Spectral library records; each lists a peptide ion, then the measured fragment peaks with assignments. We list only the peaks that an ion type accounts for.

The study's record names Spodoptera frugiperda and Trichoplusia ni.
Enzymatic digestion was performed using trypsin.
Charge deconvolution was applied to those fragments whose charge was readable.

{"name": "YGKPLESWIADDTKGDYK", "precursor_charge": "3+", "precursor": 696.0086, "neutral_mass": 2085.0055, "data": [[129.103,79,"y1-H2O"],[130.085,6,"y1-NH3"],[136.075,22,"imm. Y"],[147.113,10,"y1"],[159.092,24,"imm. W"],[186.124,29,"internal-GK"],[310.177,33,"y2"],[340.185,11,"internal-PLE"],[349.185,9,"b3"],[482.227,7,"y4"],[613.297,11,"internal-PLESW"],[775.402,13,"b7"],[826.403,11,"y7"],[869.419,14,"y15++"],[941.423,9,"y8"],[961.474,53,"b8"],[1012.461,100,"y9"],[1125.542,14,"y10"],[1398.643,11,"y12"]]}
ID confidence: 0.99

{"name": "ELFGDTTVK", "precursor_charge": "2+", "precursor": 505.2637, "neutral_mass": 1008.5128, "data": [[120.081,59,"imm. F"],[129.102,4,"y1-H2O"],[130.086,4,"y1-NH3"],[147.113,9,"y1"],[177.103,2,"internal-FG-CO"],[205.099,3,"internal-FG"],[215.139,56,"a2"],[225.124,5,"b2-H2O"],[243.134,12,"b2"],[246.182,8,"y2"],[320.124,7,"internal-FGD"],[347.230,4,"y3"],[448.277,18,"y4"],[563.305,15,"y5"],[602.316,4,"y6-H2O"],[620.326,91,"y6"],[749.381,3,"y7-H2O"],[767.394,100,"y7"]]}
ID confidence: 0.99

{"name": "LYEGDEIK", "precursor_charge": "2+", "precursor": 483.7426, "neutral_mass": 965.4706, "data": [[129.102,4,"y1-H2O"],[130.086,3,"y1-NH3"],[136.076,56,"imm. Y"],[147.113,9,"y1"],[173.056,2,"internal-GD"],[242.187,2,"y2-H2O"],[243.134,1,"internal-EI"],[245.077,5,"internal-DE"],[249.160,69,"a2"],[260.197,16,"y2"],[265.118,4,"internal-YE-CO"],[277.155,13,"b2"],[284.089,6,"internal-EGD-H2O"],[293.114,4,"internal-YE"],[302.098,11,"internal-EGD"],[358.160,1,"internal-DEI"],[371.229,6,"y3-H2O"],[389.240,6,"y3"],[406.197,1,"b3"],[415.183,3,"internal-GDEI"],[431.141,17,"internal-EGDE"],[465.162,2,"internal-YEGD"],[504.268,3,"y4"],[561.289,34,"y5"],[672.321,21,"y6-H2O"],[679.294,4,"a6"],[690.332,100,"y6"],[707.287,2,"b6"],[835.382,2,"y7-H2O"],[853.395,73,"y7"]]}
ID confidence: 0.99